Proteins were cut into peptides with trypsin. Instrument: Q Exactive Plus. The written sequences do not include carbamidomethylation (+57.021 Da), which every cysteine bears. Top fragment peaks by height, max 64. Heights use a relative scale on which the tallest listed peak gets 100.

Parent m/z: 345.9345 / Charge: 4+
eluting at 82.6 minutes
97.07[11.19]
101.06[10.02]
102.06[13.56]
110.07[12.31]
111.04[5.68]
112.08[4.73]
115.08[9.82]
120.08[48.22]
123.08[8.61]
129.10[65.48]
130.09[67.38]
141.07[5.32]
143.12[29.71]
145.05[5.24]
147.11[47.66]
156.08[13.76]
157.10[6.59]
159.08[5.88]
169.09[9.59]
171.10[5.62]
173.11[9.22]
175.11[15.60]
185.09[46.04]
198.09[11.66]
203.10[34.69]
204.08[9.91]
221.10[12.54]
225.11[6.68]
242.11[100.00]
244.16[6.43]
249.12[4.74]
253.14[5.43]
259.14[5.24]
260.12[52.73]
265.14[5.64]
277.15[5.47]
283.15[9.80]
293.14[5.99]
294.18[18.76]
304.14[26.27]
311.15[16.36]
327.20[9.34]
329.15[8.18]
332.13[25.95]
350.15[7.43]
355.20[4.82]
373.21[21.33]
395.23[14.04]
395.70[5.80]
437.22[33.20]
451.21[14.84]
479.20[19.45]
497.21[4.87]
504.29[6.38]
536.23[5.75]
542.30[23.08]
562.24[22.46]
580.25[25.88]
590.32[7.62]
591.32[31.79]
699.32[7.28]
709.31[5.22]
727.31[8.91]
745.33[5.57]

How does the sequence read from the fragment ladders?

For the precursor at m/z 345.9345 in charge state 4+, the neutral mass is 1379.709 Da.

Reading the y ions from the C-terminus, with water plus a proton (19.018) as the start:
y1 147.11: +128.09 = K
y2 294.18: +147.07 = F
y3 395.23: +101.05 = T
y4 542.30: +147.07 = F
Step from the last y ion to MH+: 838.42 = a gap, not read here

b series, N-terminal end first, starting from the mass of a proton (1.007):
b2 203.10: +202.09 = maybe A + M, or T + T; order not shown
b3 260.12: +57.02 = G
b4 373.21: +113.09 = L/I

Joining the ladders at b 373.21 and y 542.30: 466.21 = a gap, not read here

These singly charged ions give only part of the sequence: <202.09>GL<466.21>FTFK. Each L may be isoleucine.

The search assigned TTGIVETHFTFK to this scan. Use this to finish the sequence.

TT weighs 202.095, for the gap of 202.09.
VETH weighs 466.218, for the gap of 466.21.
Total: 1379.709 Da calculated, 1379.709 Da from the precursor.

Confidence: 0.99
Peaks accounted for:
- 242.11: b3-18
- 130.09: y1-17
- 129.10: y1-18
- 260.12: b3
- 120.08: immonium F
- 147.11: y1
- 185.09: b2-18
- 203.10: b2
- 542.30: y4
- 373.21: b4
- 294.18: y2
- 175.11: a2
- 395.23: y3
- 102.06: immonium E
- 110.07: immonium H
- 159.08: int(TG)
- 277.15: y2-17
- 141.07: int(TG-18)
- 355.20: b4-18
- 249.12: int(FT)